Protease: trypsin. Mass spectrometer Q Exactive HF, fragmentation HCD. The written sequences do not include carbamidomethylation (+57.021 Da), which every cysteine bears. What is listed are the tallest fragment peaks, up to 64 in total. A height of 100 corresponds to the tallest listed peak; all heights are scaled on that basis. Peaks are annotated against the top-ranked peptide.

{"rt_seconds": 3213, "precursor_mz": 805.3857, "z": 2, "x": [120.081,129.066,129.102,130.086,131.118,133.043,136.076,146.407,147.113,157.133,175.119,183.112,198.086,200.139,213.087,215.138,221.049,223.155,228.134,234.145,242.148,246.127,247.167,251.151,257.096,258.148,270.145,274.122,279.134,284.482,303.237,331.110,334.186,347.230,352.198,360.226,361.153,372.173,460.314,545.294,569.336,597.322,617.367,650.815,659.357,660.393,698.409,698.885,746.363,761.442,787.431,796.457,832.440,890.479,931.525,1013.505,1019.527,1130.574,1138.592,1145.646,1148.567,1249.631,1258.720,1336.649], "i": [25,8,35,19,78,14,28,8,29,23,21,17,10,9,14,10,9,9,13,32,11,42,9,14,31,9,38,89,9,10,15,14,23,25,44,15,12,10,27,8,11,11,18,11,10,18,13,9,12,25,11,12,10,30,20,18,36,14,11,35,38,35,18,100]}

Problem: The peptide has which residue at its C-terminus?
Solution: Lysine, written K.

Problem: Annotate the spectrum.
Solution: 1336.649: y12 | 274.122: b2 | 246.127: a2 | 1148.567: y10 | 1019.527: y9 | 129.102: y1-H2O | 234.145: y2 | 890.479: y8 | 147.113: y1 | 460.314: y4 | 761.442: y7 | 347.230: y3 | 130.086: y1-NH3 | 660.393: y6 | 133.043: immonium C(cam) | 361.153: b3

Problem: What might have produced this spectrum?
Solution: LCSTEEETAELLSK (99%)

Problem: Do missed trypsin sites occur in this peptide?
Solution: No, none.

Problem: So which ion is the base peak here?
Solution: m/z 1336.649 is identified as y12, representing the last 12 residues (STEEETAELLSK), charge 1+.

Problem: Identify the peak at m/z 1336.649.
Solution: Peak at m/z 1336.649, assigned y12: the last 12 residues (STEEETAELLSK), charge 1+.